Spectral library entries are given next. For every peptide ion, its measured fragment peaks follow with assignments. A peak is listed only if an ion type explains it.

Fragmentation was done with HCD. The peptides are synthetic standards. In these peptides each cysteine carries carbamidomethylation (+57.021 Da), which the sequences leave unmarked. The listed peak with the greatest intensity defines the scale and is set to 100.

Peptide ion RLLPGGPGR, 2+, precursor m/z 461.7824
112.0871[23] immonium R-NH3;
127.0869[3] int. PG-CO;
129.1132[2] a1;
155.0815[9] int. PG;
157.1084[21] y1-H2O;
158.0924[15] y1-NH3;
175.1191[37] y1;
183.1493[18] int. LP-CO;
211.1440[23] int. LP;
212.1033[8] int. PGG;
215.1145[6] y2-NH3;
240.6686[2] b4²⁺;
242.1976[9] a2;
252.1808[1] b2-H2O;
253.1656[26] b2-NH3;
269.1247[4] int. GGPG;
270.1922[11] b2;
270.6479[19] y6²⁺;
297.6913[3] b6²⁺;
309.1555[2] int. PGGP;
312.1666[25] y3-NH3;
324.2297[4] int. LLP;
329.1938[6] y3;
355.2816[24] a3;
365.2663[1] b3-H2O;
365.7226[3] b8-H2O²⁺;
366.1748[4] int. PGGPG;
366.2514[11] b3-NH3;
369.1875[11] y4-NH3;
383.2767[36] b3;
386.2145[7] y4;
426.2083[5] y5-NH3;
443.2368[16] y5;
452.7783[7] precursor-H2O²⁺;
453.2701[100] precursor-NH3²⁺;
480.3304[2] b4;
509.3574[4] a5;
520.3243[5] b5-NH3;
523.2623[23] y6-NH3;
537.3506[13] b5;
540.2891[99] y6;
566.3781[18] a6;
577.3464[19] b6-NH3;
594.3722[64] b6;
636.3502[6] y7-NH3;
653.3727[37] y7;
691.4264[2] b7;
720.4530[16] a8;
731.4221[5] b8-NH3;
748.4471[16] b8;
766.4583[51] y8
Reliability: high

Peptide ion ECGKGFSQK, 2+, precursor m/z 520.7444
120.0806[6] immonium F;
129.1023[100] y1-H2O;
130.0865[27] y1-NH3;
133.0425[4] immonium C(cam);
147.1129[31] y1;
257.1609[3] y2-H2O;
258.1438[7] y2-NH3;
275.1714[3] y2;
362.2035[6] y3;
509.2728[2] y4;
549.2692[3] y5-NH3;
566.2938[12] y5;
694.3875[2] y6
Reliability: high

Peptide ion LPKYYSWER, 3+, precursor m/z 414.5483
136.0758[8] immonium Y;
159.0916[4] immonium W;
175.1191[11] y1;
183.1491[3] a2;
211.1442[1] b2;
226.1549[29] int. PK;
237.1103[4] y3-NH3²⁺;
245.6242[2] y3²⁺;
246.1242[2] int. SW-CO;
274.1184[1] int. SW;
286.1506[1] y2-H2O;
287.1367[1] y2-NH3;
289.1395[2] y4²⁺;
292.1649[1] int. KY;
304.1615[16] y2;
339.2393[1] b3;
376.8538[16] y8³⁺;
389.2184[13] int. PKY;
473.2179[1] y3-NH3;
490.2407[24] y3;
502.3045[2] b4;
507.2406[2] y7-H2O²⁺;
507.7387[5] y7-NH3²⁺;
516.2505[27] y7²⁺;
552.2818[3] int. PKYY;
555.7717[7] y8-H2O²⁺;
559.2599[2] y4-H2O;
564.7772[100] y8²⁺;
577.2731[26] y4;
639.3124[3] int. PKYYS;
665.3681[2] b5;
722.3238[1] y5-H2O;
740.3363[25] y5;
752.4003[2] b6;
885.3846[3] y6-H2O;
903.3996[72] y6;
1031.4937[9] y7
Reliability: high

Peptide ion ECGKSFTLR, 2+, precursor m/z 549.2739
112.0870[1] immonium R-NH3;
133.0428[1] immonium C(cam);
158.0927[2] y1-NH3;
175.1189[21] y1;
186.1236[17] int. GK;
218.0597[1] int. CG;
262.0855[3] a2;
271.1768[2] y2-NH3;
272.0696[6] b2-H2O;
288.2029[4] y2;
290.0809[8] b2;
329.0924[2] b3-H2O;
346.1541[2] int. CGK;
347.0999[1] b3;
372.2236[1] y3-NH3;
376.2269[4] y6²⁺;
389.2503[8] y3;
395.7320[1] y7-H2O²⁺;
404.7375[7] y7²⁺;
457.1856[2] b4-H2O;
475.7489[3] y8-H2O²⁺;
476.2446[4] y8-NH3²⁺;
484.7526[29] y8²⁺;
536.3189[18] y4;
540.2686[100] precursor-H2O²⁺;
544.2156[5] b5-H2O;
562.2299[1] b5;
605.3401[4] y5-H2O;
606.3305[2] y5-NH3;
623.3506[67] y5;
751.4459[8] y6;
790.4545[1] y7-H2O;
791.4396[3] y7-NH3;
808.4675[44] y7;
968.5012[1] y8
Reliability: high